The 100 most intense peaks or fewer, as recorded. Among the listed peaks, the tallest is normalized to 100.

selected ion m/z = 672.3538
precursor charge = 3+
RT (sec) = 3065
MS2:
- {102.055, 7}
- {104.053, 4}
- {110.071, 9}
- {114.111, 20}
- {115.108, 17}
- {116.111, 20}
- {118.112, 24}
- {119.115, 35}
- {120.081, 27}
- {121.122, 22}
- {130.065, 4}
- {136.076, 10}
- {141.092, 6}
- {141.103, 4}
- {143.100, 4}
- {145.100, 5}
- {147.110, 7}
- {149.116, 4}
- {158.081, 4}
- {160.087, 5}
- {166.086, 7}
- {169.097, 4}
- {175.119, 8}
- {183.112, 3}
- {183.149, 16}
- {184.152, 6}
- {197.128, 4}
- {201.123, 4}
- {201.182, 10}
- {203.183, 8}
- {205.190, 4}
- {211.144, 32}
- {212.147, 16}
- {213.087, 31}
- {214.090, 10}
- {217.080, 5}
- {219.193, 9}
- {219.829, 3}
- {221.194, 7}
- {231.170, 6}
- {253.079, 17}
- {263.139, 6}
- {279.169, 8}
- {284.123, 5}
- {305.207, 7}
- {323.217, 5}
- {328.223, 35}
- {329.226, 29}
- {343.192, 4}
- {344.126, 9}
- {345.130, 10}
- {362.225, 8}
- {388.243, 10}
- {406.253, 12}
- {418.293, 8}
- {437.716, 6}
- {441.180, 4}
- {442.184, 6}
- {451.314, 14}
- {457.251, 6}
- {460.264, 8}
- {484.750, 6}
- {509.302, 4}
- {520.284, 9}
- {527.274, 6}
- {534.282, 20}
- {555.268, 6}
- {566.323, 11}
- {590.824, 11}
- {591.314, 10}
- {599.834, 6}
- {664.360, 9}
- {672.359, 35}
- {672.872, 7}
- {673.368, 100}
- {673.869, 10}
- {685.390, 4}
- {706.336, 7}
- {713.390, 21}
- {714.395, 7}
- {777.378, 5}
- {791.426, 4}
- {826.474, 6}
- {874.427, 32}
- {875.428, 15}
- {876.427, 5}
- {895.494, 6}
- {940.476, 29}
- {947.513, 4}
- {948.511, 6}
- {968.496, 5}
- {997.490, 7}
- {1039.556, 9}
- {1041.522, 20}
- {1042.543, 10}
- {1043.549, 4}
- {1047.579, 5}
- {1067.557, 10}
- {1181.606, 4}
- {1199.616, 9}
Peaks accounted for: 175.12 is y1; 591.31 is y5; 706.34 is y6; 777.38 is y7; 874.43 is y8; 437.72 is y8(2+); 509.30 is b2; 566.32 is b3; 713.39 is b4; 826.47 is b5; 1042.54 is b7; 895.49 is b6-18; 102.06 is imm. E; 114.11 is reporter ion; 115.11 is reporter ion; 116.11 is reporter ion; 118.11 is reporter ion; 119.12 is reporter ion; 121.12 is reporter ion; 714.40 is b4 iso1; 875.43 is y8 iso1; 876.43 is y8 iso2; 1043.55 is b7 iso1
Rank 1: (+304.21)-GFGFISEVPADVESTR (0.99)
Mods: an iTRAQ 8-plex tag on the N-terminus | Monoisotopic mass: 2014.0314 Da | Precursor error: +4.0 ppm | Share of listed intensity explained: 27% | Backbone bonds with an ion: 10 of 15 | From protein: trimethyllysine dioxygenase (C7M84_015130, A0A3R7LX28) | Observed mass: 2014.040 Da | Residues the ladder does not order: G1-F2, S6-E7, V12-T15

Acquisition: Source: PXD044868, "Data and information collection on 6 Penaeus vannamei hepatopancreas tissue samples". Source organism: Penaeus vannamei. Experimental condition: material: hepatopancreas; treatment: white spot syndrome virus infection; time: 12 h post infection. Proteolytic enzyme: trypsin. Spectra from Q Exactive HF.